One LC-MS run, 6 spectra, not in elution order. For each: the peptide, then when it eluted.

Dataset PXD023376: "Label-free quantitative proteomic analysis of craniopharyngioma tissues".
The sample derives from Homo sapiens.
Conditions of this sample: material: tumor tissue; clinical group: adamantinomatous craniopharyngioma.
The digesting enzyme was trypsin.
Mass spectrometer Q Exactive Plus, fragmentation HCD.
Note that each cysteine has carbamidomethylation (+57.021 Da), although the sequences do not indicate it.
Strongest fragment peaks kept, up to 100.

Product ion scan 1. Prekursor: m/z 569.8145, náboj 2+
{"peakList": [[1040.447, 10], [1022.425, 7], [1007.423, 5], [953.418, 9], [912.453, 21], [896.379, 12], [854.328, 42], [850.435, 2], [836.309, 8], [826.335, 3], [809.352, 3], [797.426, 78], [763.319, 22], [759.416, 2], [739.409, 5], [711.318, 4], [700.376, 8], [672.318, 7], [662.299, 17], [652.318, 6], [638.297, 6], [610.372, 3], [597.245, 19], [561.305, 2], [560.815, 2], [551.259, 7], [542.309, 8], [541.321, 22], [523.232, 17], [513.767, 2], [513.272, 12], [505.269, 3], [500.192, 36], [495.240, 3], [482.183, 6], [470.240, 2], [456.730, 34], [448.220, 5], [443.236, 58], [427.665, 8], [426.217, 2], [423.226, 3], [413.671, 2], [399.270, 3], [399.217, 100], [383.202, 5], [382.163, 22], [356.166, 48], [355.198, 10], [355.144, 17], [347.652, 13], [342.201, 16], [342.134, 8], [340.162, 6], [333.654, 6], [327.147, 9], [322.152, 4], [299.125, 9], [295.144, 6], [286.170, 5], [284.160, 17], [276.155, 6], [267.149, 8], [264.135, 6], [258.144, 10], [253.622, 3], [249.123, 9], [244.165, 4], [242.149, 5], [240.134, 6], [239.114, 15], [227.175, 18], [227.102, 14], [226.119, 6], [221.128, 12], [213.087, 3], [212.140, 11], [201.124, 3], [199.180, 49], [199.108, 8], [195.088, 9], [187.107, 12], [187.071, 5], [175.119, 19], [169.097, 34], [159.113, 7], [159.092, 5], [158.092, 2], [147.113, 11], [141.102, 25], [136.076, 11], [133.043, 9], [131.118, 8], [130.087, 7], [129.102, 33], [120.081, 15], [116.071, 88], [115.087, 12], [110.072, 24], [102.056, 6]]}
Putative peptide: LLDPEKPGNR (firm)
Ions assigned:
175.12: y1
443.24: y4
286.17: y5++
700.38: y6
797.43: y7
399.22: y7++
912.45: y8
456.73: y8++
513.27: y9++
227.18: b2
342.20: b3
158.09: y1-NH3
448.22: y8-NH3++
199.18: a2
560.82: parent-H2O++
561.31: parent-NH3++
355.20: internal PEK
102.06: imm(E)
Elution time: 25.8 minutes

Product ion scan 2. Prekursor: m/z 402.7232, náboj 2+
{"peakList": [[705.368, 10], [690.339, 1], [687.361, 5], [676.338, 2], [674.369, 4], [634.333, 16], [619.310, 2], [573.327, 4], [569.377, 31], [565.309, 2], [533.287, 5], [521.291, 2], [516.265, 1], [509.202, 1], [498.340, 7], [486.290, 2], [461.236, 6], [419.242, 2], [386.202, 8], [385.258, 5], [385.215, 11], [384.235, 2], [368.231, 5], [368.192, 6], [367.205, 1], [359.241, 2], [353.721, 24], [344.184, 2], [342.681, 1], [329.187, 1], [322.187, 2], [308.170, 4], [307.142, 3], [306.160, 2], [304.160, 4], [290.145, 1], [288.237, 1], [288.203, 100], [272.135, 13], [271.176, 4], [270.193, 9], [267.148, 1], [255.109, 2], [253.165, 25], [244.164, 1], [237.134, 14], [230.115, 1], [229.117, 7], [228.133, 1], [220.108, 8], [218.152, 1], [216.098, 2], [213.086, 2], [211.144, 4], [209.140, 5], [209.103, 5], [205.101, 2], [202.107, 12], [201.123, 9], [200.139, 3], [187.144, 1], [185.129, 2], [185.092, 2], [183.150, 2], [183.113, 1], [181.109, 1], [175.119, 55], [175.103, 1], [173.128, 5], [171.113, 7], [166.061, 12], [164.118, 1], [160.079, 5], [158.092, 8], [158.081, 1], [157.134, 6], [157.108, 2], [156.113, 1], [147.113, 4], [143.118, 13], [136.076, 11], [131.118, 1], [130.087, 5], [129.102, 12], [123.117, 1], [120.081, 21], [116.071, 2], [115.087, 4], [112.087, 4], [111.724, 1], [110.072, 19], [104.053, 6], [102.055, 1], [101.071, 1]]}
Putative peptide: VATNIMR (firm)
Ions assigned:
175.12: y1
306.16: y2
419.24: y3
533.29: y4
267.15: y4++
634.33: y5
705.37: y6
171.11: b2
386.20: b4
157.11: y1-H2O
158.09: y1-NH3
516.27: y4-NH3
687.36: y6-H2O
344.18: y6-H2O++
368.19: b4-H2O
143.12: a2
244.16: a3
104.05: imm(M)
112.09: imm(R-NH3)
Looks chimeric with: VHAIPLR, 2+, precursor 403.26. Ions: b2 237.13, y2 288.20, b3 308.17, y3 385.26, y4 498.34, y5 569.38
Elution time: 28.5 minutes

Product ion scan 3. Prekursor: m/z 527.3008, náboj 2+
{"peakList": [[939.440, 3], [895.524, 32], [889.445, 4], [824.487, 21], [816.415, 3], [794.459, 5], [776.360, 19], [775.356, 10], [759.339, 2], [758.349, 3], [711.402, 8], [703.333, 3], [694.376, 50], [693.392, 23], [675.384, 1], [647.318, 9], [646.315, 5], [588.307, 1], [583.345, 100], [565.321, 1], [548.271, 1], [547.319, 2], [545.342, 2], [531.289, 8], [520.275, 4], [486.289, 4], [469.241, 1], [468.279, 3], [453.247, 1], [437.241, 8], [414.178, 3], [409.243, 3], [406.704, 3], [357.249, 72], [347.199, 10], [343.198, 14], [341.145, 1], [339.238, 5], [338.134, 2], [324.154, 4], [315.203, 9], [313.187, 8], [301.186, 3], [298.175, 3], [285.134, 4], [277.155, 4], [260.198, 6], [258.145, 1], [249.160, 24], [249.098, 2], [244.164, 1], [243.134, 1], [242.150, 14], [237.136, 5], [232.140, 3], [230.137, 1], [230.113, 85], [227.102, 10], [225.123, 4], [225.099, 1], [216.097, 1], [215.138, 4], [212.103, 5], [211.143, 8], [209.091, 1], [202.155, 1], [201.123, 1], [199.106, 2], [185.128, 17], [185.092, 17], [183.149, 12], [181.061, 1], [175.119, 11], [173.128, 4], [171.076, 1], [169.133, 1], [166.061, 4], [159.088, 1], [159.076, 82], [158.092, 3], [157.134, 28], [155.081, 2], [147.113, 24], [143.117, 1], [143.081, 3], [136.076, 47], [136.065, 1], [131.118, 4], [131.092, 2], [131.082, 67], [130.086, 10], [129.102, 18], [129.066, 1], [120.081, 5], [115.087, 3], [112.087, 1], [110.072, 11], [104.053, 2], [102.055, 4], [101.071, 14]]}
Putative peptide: SAALQPEPIK (firm)
Ions assigned:
147.11: y1
260.20: y2
357.25: y3
486.29: y4
583.35: y5
711.40: y6
824.49: y7
895.52: y8
159.08: b2
230.11: b3
343.20: b4
129.10: y1-H2O
130.09: y1-NH3
339.24: y3-H2O
468.28: y4-H2O
693.39: y6-H2O
694.38: y6-NH3
347.20: y6-H2O++
212.10: b3-H2O
453.25: b5-H2O
131.08: a2
315.20: a4
115.09: internal AA-CO
143.08: internal AA
157.13: internal AL-CO
183.15: internal PI-CO
185.13: internal AL
199.11: internal PE-CO
209.09: internal PE-H2O
211.14: internal PI
227.10: internal PE
242.15: internal LQ
313.19: internal ALQ
324.15: internal PEP
437.24: internal PEPI
101.07: imm(Q)
102.06: imm(E)
131.09: y1-NH3 isotope
Elution time: 37.3 minutes

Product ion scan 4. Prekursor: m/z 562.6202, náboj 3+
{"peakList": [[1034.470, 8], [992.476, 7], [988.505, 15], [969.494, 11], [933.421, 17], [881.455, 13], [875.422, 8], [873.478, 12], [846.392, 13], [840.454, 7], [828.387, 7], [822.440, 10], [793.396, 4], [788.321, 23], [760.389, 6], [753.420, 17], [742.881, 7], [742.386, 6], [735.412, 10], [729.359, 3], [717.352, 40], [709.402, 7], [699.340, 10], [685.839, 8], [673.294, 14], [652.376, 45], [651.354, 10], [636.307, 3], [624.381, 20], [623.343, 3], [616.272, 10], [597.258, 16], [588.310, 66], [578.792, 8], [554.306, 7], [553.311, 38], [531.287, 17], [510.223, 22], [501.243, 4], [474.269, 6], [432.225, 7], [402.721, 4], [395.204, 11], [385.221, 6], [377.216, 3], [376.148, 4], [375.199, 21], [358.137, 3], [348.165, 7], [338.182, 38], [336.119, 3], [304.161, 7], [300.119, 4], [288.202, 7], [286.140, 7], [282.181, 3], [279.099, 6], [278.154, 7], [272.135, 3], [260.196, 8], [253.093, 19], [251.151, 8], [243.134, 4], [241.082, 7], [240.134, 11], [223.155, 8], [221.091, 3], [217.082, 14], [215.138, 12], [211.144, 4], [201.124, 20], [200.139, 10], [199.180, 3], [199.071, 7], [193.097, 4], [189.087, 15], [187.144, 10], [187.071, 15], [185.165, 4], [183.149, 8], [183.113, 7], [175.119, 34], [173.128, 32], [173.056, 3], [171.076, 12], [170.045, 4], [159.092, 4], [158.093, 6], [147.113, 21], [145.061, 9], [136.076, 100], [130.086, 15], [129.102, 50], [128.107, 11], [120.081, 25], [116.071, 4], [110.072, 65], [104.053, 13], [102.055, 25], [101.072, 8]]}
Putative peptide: DRLPAVTSEEGGVAER (firm)
Ions assigned:
175.12: y1
304.16: y2
375.20: y3
474.27: y4
531.29: y5
588.31: y6
717.35: y7
846.39: y8
933.42: y9
1034.47: y10
272.14: b2
385.22: b3
553.31: b5
652.38: b6
753.42: b7
377.22: b7++
840.45: b8
969.49: b9
158.09: y1-NH3
286.14: y6-NH3++
699.34: y7-H2O
828.39: y8-H2O
735.41: b7-H2O
822.44: b8-H2O
624.38: a6
282.18: internal LPA
102.06: imm(E)
Elution time: 42.3 minutes

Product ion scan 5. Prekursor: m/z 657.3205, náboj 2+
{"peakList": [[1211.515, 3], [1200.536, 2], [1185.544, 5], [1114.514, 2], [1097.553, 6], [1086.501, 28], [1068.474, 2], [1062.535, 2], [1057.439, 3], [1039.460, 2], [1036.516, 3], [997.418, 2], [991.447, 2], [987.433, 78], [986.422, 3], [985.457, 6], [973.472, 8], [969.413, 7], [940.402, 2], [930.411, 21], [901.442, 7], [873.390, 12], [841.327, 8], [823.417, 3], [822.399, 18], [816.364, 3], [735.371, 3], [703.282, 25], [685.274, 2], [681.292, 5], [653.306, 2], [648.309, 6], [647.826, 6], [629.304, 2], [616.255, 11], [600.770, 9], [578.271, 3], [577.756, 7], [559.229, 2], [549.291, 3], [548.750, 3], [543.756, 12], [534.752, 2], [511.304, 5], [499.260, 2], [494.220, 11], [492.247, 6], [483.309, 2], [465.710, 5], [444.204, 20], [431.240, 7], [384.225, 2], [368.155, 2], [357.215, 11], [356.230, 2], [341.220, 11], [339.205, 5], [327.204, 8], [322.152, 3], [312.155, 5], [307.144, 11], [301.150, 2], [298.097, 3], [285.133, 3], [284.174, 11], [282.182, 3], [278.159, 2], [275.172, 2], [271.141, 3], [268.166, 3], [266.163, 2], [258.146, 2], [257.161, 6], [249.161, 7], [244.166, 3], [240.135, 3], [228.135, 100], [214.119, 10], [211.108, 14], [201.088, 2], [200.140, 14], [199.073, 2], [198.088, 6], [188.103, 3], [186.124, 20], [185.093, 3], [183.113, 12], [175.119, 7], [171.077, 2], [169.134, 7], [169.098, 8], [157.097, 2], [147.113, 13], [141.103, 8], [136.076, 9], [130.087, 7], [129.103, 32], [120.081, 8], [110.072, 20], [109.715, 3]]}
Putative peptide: INVGGGLSGDHCK (good)
Ions assigned:
147.11: y1
307.14: y2
444.20: y3
559.23: y4
616.26: y5
703.28: y6
816.36: y7
873.39: y8
930.41: y9
465.71: y9++
987.43: y10
494.22: y10++
1086.50: y11
543.76: y11++
1200.54: y12
228.14: b2
327.20: b3
384.23: b4
129.10: y1-H2O
130.09: y1-NH3
685.27: y6-H2O
534.75: y11-H2O++
211.11: b2-NH3
200.14: a2
356.23: a4
648.31: parent-H2O++
157.10: internal VG
186.12: internal NV-CO
214.12: internal NV
240.14: internal GLS-H2O
258.15: internal GLS
271.14: internal NVG
298.10: internal HC
110.07: imm(H)
Elution time: 27.4 minutes

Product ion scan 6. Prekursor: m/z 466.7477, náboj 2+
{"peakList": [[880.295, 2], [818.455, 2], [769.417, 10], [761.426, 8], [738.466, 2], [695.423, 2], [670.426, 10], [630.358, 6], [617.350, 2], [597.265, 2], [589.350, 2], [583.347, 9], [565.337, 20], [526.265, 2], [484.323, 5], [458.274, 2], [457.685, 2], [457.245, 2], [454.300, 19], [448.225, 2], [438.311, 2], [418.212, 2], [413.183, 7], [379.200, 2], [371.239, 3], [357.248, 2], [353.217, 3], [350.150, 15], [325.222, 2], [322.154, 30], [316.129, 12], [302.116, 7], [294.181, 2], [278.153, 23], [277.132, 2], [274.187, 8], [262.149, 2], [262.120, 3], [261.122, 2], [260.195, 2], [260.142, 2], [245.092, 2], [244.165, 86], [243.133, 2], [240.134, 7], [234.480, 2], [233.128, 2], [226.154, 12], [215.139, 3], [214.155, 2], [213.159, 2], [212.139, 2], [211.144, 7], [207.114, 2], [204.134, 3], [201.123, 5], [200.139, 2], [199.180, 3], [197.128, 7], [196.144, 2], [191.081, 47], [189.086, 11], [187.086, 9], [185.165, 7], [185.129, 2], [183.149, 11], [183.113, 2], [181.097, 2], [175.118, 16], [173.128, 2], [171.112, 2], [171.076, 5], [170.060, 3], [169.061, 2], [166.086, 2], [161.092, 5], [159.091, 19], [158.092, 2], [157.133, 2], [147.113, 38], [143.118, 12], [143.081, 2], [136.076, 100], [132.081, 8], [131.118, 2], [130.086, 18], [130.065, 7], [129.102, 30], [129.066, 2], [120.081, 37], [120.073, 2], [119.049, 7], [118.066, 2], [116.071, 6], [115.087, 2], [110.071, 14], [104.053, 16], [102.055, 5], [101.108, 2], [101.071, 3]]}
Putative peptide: YWEPIPK (firm)
Ions assigned:
147.11: y1
244.17: y2
357.25: y3
454.30: y4
583.35: y5
769.42: y6
350.15: b2
129.10: y1-H2O
130.09: y1-NH3
226.15: y2-H2O
565.34: y5-H2O
322.15: a2
183.15: internal PI-CO
211.14: internal PI
316.13: internal WE
413.18: internal WEP
526.27: internal WEPI
101.11: imm(K)
102.06: imm(E)
136.08: imm(Y)
159.09: imm(W)
Elution time: 58.8 minutes